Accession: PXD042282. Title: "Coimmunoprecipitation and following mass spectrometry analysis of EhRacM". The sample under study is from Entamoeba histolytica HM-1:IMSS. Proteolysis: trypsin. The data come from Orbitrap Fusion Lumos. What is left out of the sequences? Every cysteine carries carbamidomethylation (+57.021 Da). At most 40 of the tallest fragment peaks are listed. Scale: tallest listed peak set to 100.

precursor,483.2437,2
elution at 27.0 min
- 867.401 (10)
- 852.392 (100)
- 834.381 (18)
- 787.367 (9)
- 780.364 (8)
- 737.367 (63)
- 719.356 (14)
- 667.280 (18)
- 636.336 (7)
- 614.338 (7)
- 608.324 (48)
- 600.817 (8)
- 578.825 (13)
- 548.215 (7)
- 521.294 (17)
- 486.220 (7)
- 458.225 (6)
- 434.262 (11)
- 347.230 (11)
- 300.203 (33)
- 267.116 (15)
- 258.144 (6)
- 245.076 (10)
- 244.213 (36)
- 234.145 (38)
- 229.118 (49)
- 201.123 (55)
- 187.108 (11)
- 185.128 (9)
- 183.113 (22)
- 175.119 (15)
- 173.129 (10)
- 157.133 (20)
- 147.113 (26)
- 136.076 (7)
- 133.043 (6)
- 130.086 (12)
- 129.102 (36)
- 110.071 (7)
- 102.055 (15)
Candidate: LDESSSLSK, probability 0.99
Modifications: none | Molecular formula: C39H68N10O18 | Error: +1.6 ppm | Matched intensity: 64% | Bonds covered: 8 of 8 | Protein match: Uncharacterized protein (EHI_109920, C4M3L1) | Location: 255-263 | Taxon: Entamoeba histolytica | Precursor neutral mass: 964.473 Da | Order not fixed by the main ion series: none
Labelled peaks:
- E immonium, 102.055
- y(1)-H2O, 129.102
- y(1)-NH3, 130.086
- y(1), 147.113
- a(2), 201.123
- b(2), 229.118
- y(2), 234.145
- int DE, 245.076
- y(3), 347.230
- y(4), 434.262
- y(5), 521.294
- y(6), 608.324
- y(7)-H2O, 719.356
- y(7), 737.367
- y(8)-H2O, 834.381
- y(8), 852.392